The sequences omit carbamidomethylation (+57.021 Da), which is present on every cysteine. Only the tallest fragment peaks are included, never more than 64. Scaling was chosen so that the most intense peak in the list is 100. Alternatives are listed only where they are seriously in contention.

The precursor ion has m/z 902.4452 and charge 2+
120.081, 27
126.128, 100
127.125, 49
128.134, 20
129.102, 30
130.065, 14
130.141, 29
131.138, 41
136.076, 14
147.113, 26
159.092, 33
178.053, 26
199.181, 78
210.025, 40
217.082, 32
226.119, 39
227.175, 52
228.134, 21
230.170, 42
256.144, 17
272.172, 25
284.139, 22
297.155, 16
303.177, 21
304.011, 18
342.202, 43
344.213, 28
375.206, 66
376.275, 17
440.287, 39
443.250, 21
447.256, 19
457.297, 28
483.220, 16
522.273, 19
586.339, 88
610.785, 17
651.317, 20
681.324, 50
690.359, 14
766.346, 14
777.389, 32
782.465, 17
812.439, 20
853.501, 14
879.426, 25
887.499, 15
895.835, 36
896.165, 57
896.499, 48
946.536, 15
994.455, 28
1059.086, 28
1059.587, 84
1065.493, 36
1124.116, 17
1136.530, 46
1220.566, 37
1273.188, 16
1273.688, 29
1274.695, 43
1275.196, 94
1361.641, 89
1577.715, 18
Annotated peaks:
  147.11 y1+
  375.21 y3+
  522.27 y4+
  651.32 y5+
  766.35 y6+
  879.43 y7+
  994.46 y8+
  1065.49 y9+
  1136.53 y10+
  1361.64 y12+
  681.32 y12++
  1577.72 y14+
  227.18 b2+
  342.20 b3+
  443.25 b4+
  129.10 y1-H2O+
  199.18 a2+
  297.16 int. PQA
  483.22 int. PQAAD
  120.08 imm. F
Best hit: ILDTPQAADLDEFPMK
Match confidence: secure, 99%
Mods: none | Precursor error: -0.1 ppm | Matched intensity: 33% | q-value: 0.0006 | Source protein: Inactive protein-arginine deiminase type-6 (PADI6, Q6TGC4) | Protein positions: 376-391 | Precursor neutral mass: 1802.876 Da | Specificity: one end was not made by the enzyme | Residues whose order the peaks leave open: P5-Q6, P14-M15

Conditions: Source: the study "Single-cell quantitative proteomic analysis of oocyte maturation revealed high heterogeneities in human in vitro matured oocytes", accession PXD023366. The origin of the sample is Homo sapiens. Sample details: material: oocyte (single cell); time: germinal vesicle stage; treatment: none (immature). The proteins were cleaved with trypsin. These are HCD spectra acquired on Q Exactive HF.